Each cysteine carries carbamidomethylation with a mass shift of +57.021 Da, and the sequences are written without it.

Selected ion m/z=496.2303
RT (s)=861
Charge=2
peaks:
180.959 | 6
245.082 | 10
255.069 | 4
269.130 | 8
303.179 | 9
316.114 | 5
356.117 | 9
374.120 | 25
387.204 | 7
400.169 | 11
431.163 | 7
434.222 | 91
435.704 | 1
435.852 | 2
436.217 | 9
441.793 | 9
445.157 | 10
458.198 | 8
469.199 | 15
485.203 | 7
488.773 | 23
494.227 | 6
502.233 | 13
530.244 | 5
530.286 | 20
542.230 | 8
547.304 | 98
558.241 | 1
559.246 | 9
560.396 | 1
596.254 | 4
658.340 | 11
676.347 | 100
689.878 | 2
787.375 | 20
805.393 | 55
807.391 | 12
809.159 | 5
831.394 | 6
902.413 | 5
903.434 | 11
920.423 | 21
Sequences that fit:
  ADEELMQR: 0.99
Formula: C39H66N12O16S
Calculated mass: 990.4440 Da
Bond coverage: 6 of 7
Precursor neutral mass: 990.446 Da
Matched peaks: y2 +QR at 303.179; y3 +M at 434.222; y4 +L at 547.304; y5 +E at 676.347; y6 +E at 805.393; y7 +D at 920.423; b3 +ADE at 316.114; b4 +E at 445.157; b5 +L at 558.241; y4-17 at 530.286; y5-18 at 658.340; y6-18 at 787.375; y7-18 at 902.413; a5 at 530.244; internal DEE at 374.120; internal ELMQ at 502.233

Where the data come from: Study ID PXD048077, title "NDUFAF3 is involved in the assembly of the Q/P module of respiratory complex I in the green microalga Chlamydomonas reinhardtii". organism=Chlamydomonas reinhardtii. Recorded for this sample: material: purified mitochondria; extract: immunoprecipitation eluate. Digest: trypsin. Instrument = Q Exactive.